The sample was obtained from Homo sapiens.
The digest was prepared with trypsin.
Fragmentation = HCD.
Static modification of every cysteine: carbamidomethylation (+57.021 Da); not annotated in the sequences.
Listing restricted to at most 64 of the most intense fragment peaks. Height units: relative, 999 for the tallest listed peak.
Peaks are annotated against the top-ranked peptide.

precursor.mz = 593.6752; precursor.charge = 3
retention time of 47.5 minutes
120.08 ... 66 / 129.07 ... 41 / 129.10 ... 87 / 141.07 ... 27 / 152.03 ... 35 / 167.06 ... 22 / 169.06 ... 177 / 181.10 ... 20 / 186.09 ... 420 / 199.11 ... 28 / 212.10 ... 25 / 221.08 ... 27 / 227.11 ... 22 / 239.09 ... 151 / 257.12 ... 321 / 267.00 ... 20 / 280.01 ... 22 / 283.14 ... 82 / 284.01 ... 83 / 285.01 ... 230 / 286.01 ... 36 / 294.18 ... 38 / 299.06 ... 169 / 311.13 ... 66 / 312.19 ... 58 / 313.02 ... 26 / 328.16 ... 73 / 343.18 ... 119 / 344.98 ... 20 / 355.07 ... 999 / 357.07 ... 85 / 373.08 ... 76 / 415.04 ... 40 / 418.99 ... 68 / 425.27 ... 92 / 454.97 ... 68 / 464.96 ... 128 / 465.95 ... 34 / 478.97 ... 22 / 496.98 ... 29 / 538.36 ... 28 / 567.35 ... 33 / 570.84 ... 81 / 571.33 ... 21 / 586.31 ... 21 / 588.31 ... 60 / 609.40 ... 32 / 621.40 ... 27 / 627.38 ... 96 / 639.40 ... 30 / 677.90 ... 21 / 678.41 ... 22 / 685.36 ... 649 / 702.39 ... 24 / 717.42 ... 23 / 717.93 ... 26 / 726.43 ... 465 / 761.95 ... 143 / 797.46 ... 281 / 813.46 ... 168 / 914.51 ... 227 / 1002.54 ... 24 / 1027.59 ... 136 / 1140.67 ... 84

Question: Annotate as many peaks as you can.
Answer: 685.36 -> y7, 726.43 -> y14++, 186.09 -> b2, 257.12 -> b3, 797.46 -> y16++, 914.51 -> y9, 169.06 -> b2-NH3, 813.46 -> y8, 761.95 -> y15++, 1027.59 -> y10, 343.18 -> y7++, 627.38 -> y12++, 425.27 -> internal-PTIL, 1140.67 -> y11, 570.84 -> y11++, 328.16 -> b4, 311.13 -> b4-NH3, 588.31 -> y6, 312.19 -> internal-PTI, 129.07 -> internal-GA, 294.18 -> internal-PTI-H2O, 639.40 -> internal-PTILLT, 199.11 -> internal-PT, 538.36 -> internal-PTILL, 717.93 -> y14-NH3++, 717.42 -> y14-H2O++, 678.41 -> y13++ isotope, 677.90 -> y13++, 181.10 -> internal-PT-H2O

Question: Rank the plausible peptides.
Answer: GQAAPTILLTKPPGATSR (high, 99%)

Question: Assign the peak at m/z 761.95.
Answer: The peak at m/z 761.95 is the ion y15++, which here means the last 15 residues (APTILLTKPPGATSR), charge 2+.